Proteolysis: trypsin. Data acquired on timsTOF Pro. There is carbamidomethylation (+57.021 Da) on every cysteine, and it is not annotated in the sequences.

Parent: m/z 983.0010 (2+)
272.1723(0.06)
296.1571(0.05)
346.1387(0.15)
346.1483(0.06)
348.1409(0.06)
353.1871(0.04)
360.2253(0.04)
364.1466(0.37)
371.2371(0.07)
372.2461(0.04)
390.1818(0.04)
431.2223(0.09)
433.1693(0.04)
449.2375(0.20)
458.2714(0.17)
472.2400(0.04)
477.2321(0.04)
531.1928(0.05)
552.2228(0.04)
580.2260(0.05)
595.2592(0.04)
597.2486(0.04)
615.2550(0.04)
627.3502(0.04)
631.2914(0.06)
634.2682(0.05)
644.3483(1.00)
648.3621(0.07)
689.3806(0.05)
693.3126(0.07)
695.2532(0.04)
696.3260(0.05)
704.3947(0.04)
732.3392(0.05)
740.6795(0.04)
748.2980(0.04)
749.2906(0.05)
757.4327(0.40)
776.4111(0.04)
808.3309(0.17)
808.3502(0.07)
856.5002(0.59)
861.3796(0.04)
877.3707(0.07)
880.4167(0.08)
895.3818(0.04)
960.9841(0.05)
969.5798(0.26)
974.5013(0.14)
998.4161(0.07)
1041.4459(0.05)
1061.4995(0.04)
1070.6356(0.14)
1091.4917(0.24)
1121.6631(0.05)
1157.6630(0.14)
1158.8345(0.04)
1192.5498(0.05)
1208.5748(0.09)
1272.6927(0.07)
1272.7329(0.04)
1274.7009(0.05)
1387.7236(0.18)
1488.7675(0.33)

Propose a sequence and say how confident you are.
FTDITDDSTLVIWSVPR, 99%

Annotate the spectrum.
y2 = 272.1723 | y3 = 371.2371 | y4 = 458.2714 | y5 = 644.3483 | y6 = 757.4327 | y7 = 856.5002 | y8 = 969.5798 | y9 = 1070.6356 | y10 = 1157.6630 | y11 = 1272.6927 | y12 = 1387.7236 | y13 = 1488.7675 | b3 = 364.1466 | b4 = 477.2321 | b6 = 693.3126 | b7 = 808.3309 | b8 = 895.3818 | b11 = 1208.5748 | b3-H2O = 346.1387 | b8-H2O = 877.3707 | b10-H2O = 1091.4917 | a4 = 449.2375 | p-NH3^2 = 974.5013

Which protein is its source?
Fibronectin (A0A8C2GTT9, Cyprinus carpio), residues 1006 to 1022 (not unique: other genes encoding it, 9).

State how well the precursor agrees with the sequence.
The expected m/z is 983.0018, making the error -0.8 ppm.

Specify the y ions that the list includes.
y2, y3, y4, y5, y6, y7, y8, y9, y10, y11, y12 and y13.